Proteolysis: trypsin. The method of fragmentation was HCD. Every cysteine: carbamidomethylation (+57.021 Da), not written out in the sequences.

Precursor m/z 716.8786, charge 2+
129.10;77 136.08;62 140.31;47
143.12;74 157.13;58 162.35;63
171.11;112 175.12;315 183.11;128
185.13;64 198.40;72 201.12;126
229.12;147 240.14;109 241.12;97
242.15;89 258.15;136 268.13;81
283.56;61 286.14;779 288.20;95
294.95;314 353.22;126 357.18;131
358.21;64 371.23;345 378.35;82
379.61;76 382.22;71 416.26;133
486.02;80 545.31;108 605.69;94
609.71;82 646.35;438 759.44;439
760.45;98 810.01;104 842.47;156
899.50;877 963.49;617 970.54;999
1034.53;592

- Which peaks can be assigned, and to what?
  175.12 y1 +R, 288.20 y2 +L, 416.26 y3 +Q, 545.31 y4 +E, 646.35 y5 +T, 759.44 y6 +L, 963.49 y8 +GM(+15.99), 1034.53 y9 +A, 229.12 b2 +LD, 286.14 b3 +G, 899.50 y8-CH4SO, 970.54 y9-CH4SO, 268.13 b3-H2O, 201.12 a2, 258.15 a3, 143.12 internal GL-CO, 157.13 internal LA-CO, 171.11 internal GL, 185.13 internal LA, 242.15 internal QL, 357.18 internal DGLA

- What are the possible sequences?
  LDGLAGM(+15.99)LTEQLR
Certainty: near certain, 99%

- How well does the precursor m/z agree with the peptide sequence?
  With a calculated m/z of 716.8769, the error comes to +2.4 ppm.

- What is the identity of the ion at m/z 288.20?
  The m/z 288.20 peak is y2, meaning the last 2 residues (LR), charge 1+.

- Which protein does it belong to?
  Intraflagellar transport protein 70A (IFT70A, Q86WT1), residues 379 to 391.

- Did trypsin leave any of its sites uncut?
  No missed sites.